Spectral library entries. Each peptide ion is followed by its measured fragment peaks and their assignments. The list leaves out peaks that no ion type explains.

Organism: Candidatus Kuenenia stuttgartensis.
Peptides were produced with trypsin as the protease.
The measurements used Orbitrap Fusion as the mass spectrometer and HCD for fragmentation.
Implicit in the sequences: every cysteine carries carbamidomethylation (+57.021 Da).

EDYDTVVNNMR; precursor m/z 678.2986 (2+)
136.077	43	imm. Y
175.120	7	y(1)
217.083	12	a(2)
227.068	12	b(2)-H2O
245.078	19	b(2)
251.104	6	int(DY-CO)
279.099	11	int(DY)
306.161	5	y(2)
380.147	7	a(3)
390.132	9	b(3)-H2O
403.178	3	y(3)-NH3
420.205	7	y(3)
505.159	6	b(4)-H2O
517.222	5	y(4)-NH3
523.170	3	b(4)
534.249	44	y(4)
606.208	17	b(5)-H2O
616.291	5	y(5)-NH3
624.219	3	b(5)
633.317	100	y(5)
705.277	3	b(6)-H2O
732.386	53	y(6)
833.435	51	y(7)
930.452	7	y(8)-H2O
931.439	3	y(8)-NH3
948.462	45	y(8)
1111.526	17	y(9)
Assignment confidence: 0.99

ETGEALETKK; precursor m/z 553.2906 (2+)
129.103	24	y(1)-H2O
147.114	24	y(1)
187.072	67	int(GE)
203.104	26	a(2)
213.088	28	b(2)-H2O
230.151	19	int(TK)
258.110	21	int(GEA)
376.257	32	y(3)
399.153	30	b(4)-H2O
438.247	30	y(8)++
470.191	33	b(5)-H2O
488.771	21	y(9)++
505.301	44	y(4)
544.288	100	precursor-H2O++
618.384	43	y(5)
689.423	99	y(6)
875.487	97	y(8)
Assignment confidence: 0.99

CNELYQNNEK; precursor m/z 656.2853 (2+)
133.044	29	a(1)
258.055	23	b(2)-NH3
275.082	50	b(2)
387.099	32	b(3)-NH3
390.200	17	y(3)
404.125	66	b(3)
504.244	30	y(4)
615.275	26	y(5)-NH3
632.302	37	y(5)
795.367	100	y(6)
908.452	43	y(7)
1037.495	32	y(8)
Assignment confidence: 0.99